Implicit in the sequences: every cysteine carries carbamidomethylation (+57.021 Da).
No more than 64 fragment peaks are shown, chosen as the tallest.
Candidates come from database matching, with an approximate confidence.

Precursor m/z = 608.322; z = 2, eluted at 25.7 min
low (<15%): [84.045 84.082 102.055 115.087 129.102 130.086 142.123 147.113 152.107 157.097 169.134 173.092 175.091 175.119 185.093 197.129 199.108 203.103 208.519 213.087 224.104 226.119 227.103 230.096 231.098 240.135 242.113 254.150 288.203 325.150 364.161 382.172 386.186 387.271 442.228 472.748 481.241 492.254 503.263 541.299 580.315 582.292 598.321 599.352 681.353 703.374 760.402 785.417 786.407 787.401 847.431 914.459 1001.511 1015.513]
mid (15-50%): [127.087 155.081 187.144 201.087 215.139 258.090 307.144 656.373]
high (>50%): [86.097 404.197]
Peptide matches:
* ITGPSGTVVPCK	99%
PTMs: only the fixed ones | Molecular formula: C52H90N14O17S | Calculated monoisotopic mass: 1214.6329 Da | Explained intensity: 63% | Cleavages seen: 9 of 11 | Source protein: Calponin-homology (CH) domain-containing protein (FLNA, A0ABI7VSR4) | Residues: 1008-1019 | Species: Felis catus
What each peak is: 84.082 is imm(K-17) | 86.097 is imm(L/I) | 127.087 is internal-GP-28 | 129.102 is y1-18 | 130.086 is y1-17 | 147.113 is y1 | 155.081 is internal-GP | 157.097 is internal-PS-28 | 185.093 is internal-PS | 187.144 is a2 | 197.129 is b2-18 | 215.139 is b2 | 224.104 is internal-GPS-18 | 230.096 is internal-PC-28 | 242.113 is internal-GPS | 254.150 is b3-18 | 258.090 is internal-PC | 307.144 is y2 | 386.186 is y3-18 | 404.197 is y3 | 442.228 is internal-PSGTV | 472.748 is y9^2+ | 492.254 is y10-18^2+ | 503.263 is y4 | 541.299 is internal-PSGTVV | 703.374 is y6 | 760.402 is y7 | 847.431 is y8 | 1001.511 is y10

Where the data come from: The sample originates from Felis catus. The sample: material: brain tissue; health: healthy. The enzyme used for digestion was trypsin. Instrument: Q Exactive HF, HCD.